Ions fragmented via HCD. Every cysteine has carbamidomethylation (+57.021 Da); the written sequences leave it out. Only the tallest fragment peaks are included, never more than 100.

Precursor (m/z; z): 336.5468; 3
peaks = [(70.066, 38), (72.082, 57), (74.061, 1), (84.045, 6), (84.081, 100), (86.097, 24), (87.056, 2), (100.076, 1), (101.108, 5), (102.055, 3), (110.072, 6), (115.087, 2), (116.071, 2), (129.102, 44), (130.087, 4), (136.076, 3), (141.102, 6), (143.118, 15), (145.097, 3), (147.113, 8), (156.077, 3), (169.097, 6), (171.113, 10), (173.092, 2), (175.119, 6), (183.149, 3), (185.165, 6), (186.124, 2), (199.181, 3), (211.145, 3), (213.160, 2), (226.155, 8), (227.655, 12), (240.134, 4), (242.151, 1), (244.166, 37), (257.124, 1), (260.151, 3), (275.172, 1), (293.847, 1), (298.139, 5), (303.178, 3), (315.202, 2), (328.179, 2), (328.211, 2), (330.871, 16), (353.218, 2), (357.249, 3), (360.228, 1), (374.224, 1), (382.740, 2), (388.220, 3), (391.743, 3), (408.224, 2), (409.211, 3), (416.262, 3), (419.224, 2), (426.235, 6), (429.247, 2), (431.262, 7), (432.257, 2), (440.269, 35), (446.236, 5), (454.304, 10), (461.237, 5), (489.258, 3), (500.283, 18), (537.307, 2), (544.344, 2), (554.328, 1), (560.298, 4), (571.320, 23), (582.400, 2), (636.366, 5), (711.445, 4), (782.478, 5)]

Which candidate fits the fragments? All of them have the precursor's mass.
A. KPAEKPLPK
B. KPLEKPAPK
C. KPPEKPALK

Option A. The counts of b and y ions that match are 16 for A, 10 for B and 7 for C.

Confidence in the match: 99%
Interpreted peaks: y1 147.113, y1++ 74.061, y2 244.166, y3 357.249, y4 454.304, y4++ 227.655, y5 582.400, y6 711.445, y7 782.478, y7++ 391.743, y8++ 440.269, y8+++ 293.847, b2 226.155, b4 426.235, b5 554.328, b7++ 382.740, b8++ 431.262, y1-H2O 129.102, y1-NH3 130.087, b4-H2O 408.224, b4-NH3 409.211, b5-NH3 537.307, b7-NH3++ 374.224, a1 101.108, p-NH3+++ 330.871, internal PAE 298.139, imm P 70.066, imm E-H2O 84.045, imm K-NH3 84.081, imm L/I 86.097, imm E 102.055